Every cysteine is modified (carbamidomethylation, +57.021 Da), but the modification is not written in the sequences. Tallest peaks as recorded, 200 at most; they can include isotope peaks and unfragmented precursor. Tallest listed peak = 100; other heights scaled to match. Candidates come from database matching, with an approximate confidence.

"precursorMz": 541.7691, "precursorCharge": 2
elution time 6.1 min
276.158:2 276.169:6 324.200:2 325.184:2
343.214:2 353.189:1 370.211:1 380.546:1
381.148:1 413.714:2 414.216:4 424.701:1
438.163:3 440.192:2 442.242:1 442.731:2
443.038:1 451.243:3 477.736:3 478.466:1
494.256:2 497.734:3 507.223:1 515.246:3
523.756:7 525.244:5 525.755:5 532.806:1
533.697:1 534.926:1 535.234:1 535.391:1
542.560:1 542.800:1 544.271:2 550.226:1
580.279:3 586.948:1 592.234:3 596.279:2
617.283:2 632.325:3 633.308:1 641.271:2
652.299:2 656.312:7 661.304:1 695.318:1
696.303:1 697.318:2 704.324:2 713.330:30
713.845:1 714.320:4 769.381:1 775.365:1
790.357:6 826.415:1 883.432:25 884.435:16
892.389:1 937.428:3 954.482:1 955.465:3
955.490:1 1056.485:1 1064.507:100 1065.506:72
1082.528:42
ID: QAGIGNHETR, probability 0.99
PTMs: none | Chemical formula: C43H71N17O16 | Intensity explained: 36% | Bond coverage: 6 of 9 | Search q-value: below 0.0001
Fragment ions: y2 at 276.169; b4-NH3 at 353.189; b4 at 370.211; y7^2 at 413.714; y9^2 at 477.736; y4-NH3 at 525.244; y5 at 656.312; b7-NH3 at 661.304; y6-H2O at 695.318; y6-NH3 at 696.303; y6 at 713.330; b8-NH3 at 790.357; y7 at 826.415; y8 at 883.432; y8 isotope at 884.435; y9 at 954.482; y9 isotope at 955.490; prec at 1082.528

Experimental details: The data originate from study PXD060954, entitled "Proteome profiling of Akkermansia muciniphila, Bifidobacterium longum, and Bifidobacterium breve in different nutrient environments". The origin of the sample is Akkermansia muciniphila ATCC BAA-835. Sample conditions: strain: ATCC BAA-835; treatment: monoculture; medium: BHI base medium; material: cell pellet; time: 24 h. Digestion protease: trypsin. Instrument for these spectra: timsTOF Pro.